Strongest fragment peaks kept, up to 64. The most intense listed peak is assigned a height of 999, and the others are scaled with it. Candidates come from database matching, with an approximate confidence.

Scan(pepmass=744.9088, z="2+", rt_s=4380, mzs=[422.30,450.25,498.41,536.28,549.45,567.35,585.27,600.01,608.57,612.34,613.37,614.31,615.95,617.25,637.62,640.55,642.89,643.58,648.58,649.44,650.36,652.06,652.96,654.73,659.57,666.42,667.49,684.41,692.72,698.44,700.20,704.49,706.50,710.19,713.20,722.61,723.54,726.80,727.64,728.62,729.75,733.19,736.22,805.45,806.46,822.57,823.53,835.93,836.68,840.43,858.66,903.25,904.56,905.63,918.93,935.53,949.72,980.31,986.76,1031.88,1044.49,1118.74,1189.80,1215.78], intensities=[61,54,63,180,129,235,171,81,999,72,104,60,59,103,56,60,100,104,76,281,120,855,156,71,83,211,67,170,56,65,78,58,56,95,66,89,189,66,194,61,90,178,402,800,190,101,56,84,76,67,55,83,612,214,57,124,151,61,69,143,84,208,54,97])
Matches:
* SVSPTIVGVINM[Oxidation]QK	almost certain, 99%
Modified residues: oxidation on M12
Formula: C64H113N17O21S
Monoisotopic mass: 1487.8018 Da
Error: +0.9 ppm
Intensity explained: 62%
Cleavages seen: 8 of 13
Marked peaks: y3 = 422.30; y4 = 536.28; y5 = 649.44; y7 = 805.45; y8 = 904.56; y10 = 1118.74; y11 = 1215.78; y11²⁺ = 608.57; y12²⁺ = 652.06; b6 = 585.27; b7 = 684.41; b9 = 840.43; b6-H2O = 567.35; b7-H2O = 666.42; b9-H2O = 822.57; b10-H2O = 935.53; p-H2O²⁺ = 736.22; y5 iso1 = 650.36; b7-H2O iso1 = 667.49; y7 iso1 = 806.46; y8 iso1 = 905.63

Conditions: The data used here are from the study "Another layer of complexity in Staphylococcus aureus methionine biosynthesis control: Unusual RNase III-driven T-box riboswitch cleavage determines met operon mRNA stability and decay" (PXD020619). The sample analysed here came from Staphylococcus aureus subsp. aureus str. Newman. Recorded for this sample: strain: Newman; material: cells; medium: chemically defined medium without methionine; treatment: methionine addition after methionine deprivation; dose: 10 mM methionine; time: 60 min after methionine addition; method: Orbitrap Elite, label-free. Enzymatic digestion was performed using trypsin. Precursors were fragmented using CID. Fragment m/z values are accurate only to about 0.5.